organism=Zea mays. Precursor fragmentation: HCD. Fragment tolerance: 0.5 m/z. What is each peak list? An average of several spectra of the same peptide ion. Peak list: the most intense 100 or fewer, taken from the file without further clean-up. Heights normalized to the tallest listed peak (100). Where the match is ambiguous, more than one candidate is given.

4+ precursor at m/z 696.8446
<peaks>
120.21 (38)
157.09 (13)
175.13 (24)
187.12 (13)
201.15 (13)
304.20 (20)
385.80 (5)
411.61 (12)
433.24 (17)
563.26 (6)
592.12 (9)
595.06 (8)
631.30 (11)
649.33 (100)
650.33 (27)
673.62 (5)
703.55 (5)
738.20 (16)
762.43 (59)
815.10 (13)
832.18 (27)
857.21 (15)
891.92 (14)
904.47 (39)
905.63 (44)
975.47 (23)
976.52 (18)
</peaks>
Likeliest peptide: KRSAPTT(+79.97)PIKDGAASTFAAALSEEER 45%; KRS(+79.97)APTTPIKDGAASTFAAALSEEER 25%; KRSAPT(+79.97)TPIKDGAASTFAAALSEEER 10%; KRSAPTTPIKDGAAS(+79.97)TFAAALSEEER 5%
Localization is not certain.
Marked peaks (best match): 120.21 = F immonium | 157.09 = y1-H2O | 175.13 = y1 | 304.20 = y2 | 411.61 = b8-H3PO4^2 or b7^2 | 433.24 = y3 | 595.06 = b18-H3PO4^3 | 631.30 = y5-H2O | 649.33 = y5 | 650.33 = y5+i | 738.20 = b14^2 | 762.43 = y6 | 832.18 = b16^2 | 891.92 = b18-H3PO4^2 | 904.47 = y8 | 905.63 = b17^2 | 975.47 = y9